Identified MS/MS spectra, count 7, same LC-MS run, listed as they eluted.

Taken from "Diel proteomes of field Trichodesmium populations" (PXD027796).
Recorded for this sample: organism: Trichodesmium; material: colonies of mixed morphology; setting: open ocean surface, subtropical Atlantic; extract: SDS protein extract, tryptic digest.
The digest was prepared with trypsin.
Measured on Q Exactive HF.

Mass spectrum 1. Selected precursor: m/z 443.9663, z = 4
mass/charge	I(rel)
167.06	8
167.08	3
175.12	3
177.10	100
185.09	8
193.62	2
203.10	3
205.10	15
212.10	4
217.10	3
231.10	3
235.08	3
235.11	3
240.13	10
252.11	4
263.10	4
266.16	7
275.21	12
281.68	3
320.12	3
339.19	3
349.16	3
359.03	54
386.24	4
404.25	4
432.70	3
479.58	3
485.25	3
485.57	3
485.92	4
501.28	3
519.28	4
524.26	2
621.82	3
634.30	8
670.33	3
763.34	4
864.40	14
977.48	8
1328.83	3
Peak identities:
a(2) 177.10
y(3)-H2O^2 193.62
internal TE-CO 203.10
b(2) 205.10
y(5)^3 212.10
internal TE 231.10
internal FD-CO 235.11
internal NH 252.11
internal FD 263.10
internal HK 266.16
y(2) 275.21
b(3) 320.12
internal PNH 349.16
y(3)-H2O 386.24
y(3) 404.25
y(7)^2 432.70
y(12)^3 485.25
y(4) 519.28
y(10)^2 621.82
y(5) 634.30
y(11)-NH3^2 670.33
y(6) 763.34
y(7) 864.40
y(8) 977.48
First choice: GFDPNHKITEDDEKK (very strong)
Precursor mass error: -0.9 ppm

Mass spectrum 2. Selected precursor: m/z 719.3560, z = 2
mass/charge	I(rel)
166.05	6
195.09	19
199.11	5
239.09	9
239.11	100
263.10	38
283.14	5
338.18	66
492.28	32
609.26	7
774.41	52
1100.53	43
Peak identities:
internal PT 199.11
b(2) 239.11
internal PGQ 283.14
b(3) 338.18
y(4) 492.28
internal PNDPGQ 609.26
y(7) 774.41
y(10) 1100.53
First choice: THVPNDPGQPTFK (strong)
Precursor mass error: -5.1 ppm

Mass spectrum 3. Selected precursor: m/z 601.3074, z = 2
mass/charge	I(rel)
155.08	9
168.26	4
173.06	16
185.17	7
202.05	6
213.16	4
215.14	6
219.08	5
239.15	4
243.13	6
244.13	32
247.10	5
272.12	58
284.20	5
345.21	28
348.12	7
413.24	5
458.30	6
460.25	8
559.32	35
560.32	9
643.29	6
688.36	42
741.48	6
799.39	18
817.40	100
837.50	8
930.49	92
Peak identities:
b(2) 173.06
internal VI-CO 185.17
internal VI 213.16
internal IE-CO 215.14
internal IE 243.13
a(3) 244.13
b(3) 272.12
y(4) 460.25
y(5) 559.32
b(6) 643.29
y(6) 688.36
y(7)-H2O 799.39
y(7) 817.40
y(8) 930.49
First choice: DGVIEEVRGEV (very strong)
Precursor mass error: +1.3 ppm

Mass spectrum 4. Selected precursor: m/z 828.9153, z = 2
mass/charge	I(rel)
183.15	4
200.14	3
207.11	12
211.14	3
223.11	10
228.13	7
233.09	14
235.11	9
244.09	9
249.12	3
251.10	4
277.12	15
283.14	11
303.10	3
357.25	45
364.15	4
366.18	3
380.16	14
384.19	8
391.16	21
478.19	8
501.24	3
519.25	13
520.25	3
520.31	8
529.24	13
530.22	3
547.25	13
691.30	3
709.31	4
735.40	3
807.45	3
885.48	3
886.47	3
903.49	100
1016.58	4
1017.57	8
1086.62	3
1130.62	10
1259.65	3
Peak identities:
internal IP-CO 183.15
internal NI-CO 200.14
internal SF-CO 207.11
internal IP 211.14
a(2) 223.11
internal NI 228.13
b(2)-H2O 233.09
internal SF 235.11
internal EN 244.09
internal FE-CO 249.12
b(2) 251.10
internal FE 277.12
internal PAN 283.14
y(3) 357.25
internal SFE 364.15
b(3)-H2O 380.16
internal PANT 384.19
internal FEN 391.16
internal SFEN 478.19
y(4) 520.31
internal PANTY 547.25
y(6) 735.40
y(8)-H2O 885.48
y(8)-NH3 886.47
y(8) 903.49
y(9) 1016.58
y(10) 1130.62
y(11) 1259.65
First choice: YSFENIPANTYPIK (very strong)
Precursor mass error: -2.1 ppm

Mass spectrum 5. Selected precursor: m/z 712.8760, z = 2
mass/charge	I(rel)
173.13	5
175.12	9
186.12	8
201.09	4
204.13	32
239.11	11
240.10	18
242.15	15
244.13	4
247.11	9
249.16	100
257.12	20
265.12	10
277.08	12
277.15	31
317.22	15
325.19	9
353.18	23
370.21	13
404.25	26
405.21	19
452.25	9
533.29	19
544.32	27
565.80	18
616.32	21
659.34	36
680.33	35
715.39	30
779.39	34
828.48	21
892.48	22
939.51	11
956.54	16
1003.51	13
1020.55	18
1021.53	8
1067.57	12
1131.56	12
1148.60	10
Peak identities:
y(2)-H2O 186.12
y(2) 204.13
internal LQ 242.15
a(2) 249.16
internal QQ 257.12
internal M(ox)E 277.08
b(2) 277.15
y(3) 317.22
internal LQQ 370.21
y(4) 404.25
b(3) 405.21
y(5) 533.29
y(10)-H2O^2 565.80
y(6)-CH4SO 616.32
y(6) 680.33
y(7)-CH4SO 715.39
y(7) 779.39
y(8)-CH4SO 828.48
b(7) 892.48
y(9)-CH4SO 956.54
b(8)-H2O 1003.51
y(9) 1020.55
y(10)-NH3 1131.56
y(10) 1148.60
First choice: YLQQLVM(ox)ESLGK (very strong)
Precursor mass error: -0.5 ppm

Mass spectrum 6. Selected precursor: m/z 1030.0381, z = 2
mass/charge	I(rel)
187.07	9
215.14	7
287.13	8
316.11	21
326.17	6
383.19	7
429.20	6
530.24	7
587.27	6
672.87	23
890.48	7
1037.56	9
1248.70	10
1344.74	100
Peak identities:
b(2) 187.07
internal LT 215.14
internal TGQ 287.13
b(3) 316.11
b(4) 429.20
b(5) 530.24
b(6) 587.27
y(14)^2 672.87
y(10) 890.48
y(11) 1037.56
y(14) 1344.74
First choice: ADELTGQPPIFGGSTGGLLTK (strong)
Precursor mass error: -0.8 ppm

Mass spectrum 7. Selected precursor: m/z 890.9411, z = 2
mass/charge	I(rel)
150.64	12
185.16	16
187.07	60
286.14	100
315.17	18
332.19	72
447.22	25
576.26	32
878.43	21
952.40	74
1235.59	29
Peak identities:
b(2) 187.07
b(3) 286.14
y(3)-NH3 315.17
y(3) 332.19
y(4) 447.22
y(5) 576.26
y(8) 952.40
y(11) 1235.59
First choice: GEVIFALVDNFEDQGK (strong)
Precursor mass error: -0.2 ppm